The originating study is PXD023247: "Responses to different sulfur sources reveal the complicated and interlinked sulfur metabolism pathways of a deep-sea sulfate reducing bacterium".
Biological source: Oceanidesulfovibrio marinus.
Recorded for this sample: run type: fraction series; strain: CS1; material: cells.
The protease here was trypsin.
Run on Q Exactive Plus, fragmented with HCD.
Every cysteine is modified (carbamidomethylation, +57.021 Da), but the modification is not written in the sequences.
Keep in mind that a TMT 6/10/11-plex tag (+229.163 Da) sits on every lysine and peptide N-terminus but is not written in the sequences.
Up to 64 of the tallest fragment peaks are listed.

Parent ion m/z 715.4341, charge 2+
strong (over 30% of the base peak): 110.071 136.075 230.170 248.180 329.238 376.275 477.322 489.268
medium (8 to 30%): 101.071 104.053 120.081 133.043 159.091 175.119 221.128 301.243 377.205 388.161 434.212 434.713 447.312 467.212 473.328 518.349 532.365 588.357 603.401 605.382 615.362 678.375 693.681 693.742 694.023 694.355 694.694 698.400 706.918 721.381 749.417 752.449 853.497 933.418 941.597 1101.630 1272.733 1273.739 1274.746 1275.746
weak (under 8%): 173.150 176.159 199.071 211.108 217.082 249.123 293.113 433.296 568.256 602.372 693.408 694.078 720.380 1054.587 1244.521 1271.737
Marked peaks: y1 at 376.275 | y3 at 532.365 | y4 at 603.401 | y7 at 941.597 | y8 at 1101.630 | b1 at 329.238 | b2 at 489.268 | b8 at 1054.587 | a1 at 301.243 | parent-NH3++ at 706.918 | immonium Q at 101.071 | immonium C(cam) at 133.043 | cleaved tag at 230.170
Best match: VCPQLAGVK (prob. 99%)
Modified residues: only the fixed ones | Calculated monoisotopic mass: 1428.8529 Da | Intensity explained: 39% | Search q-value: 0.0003 | Measured neutral mass: 1428.854 Da | Stretches of unproven order: P3-L5, G7-V8